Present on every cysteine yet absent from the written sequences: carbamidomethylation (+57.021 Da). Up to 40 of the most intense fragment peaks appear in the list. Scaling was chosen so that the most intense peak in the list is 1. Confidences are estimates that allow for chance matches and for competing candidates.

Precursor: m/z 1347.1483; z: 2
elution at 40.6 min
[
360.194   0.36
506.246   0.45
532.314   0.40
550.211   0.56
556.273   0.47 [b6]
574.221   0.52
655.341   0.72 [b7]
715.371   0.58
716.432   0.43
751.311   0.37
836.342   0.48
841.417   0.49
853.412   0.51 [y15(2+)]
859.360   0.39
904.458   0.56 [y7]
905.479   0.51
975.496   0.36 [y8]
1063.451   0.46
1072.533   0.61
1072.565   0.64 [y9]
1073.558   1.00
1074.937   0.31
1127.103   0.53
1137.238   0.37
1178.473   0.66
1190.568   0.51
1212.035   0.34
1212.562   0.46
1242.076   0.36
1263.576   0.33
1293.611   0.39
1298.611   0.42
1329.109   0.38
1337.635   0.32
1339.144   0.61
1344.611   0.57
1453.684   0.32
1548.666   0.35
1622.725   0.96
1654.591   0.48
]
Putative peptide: LQEGGAVTMTCSSEGLPAPEIFWGR
Probability: 90%
Mods: only the fixed ones
Elemental formula: C117H181N31O38S2
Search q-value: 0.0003

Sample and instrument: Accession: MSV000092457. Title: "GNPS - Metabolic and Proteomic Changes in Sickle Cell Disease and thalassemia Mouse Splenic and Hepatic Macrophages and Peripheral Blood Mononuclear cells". This one is from Mus musculus. Sample conditions: material: spleen macrophages; health: beta-thalassemia; genotype: Hbbth3/+ (heterozygous beta1/beta2 globin deletion). The proteins had been digested by trypsin. Acquisition was done on timsTOF Pro 2.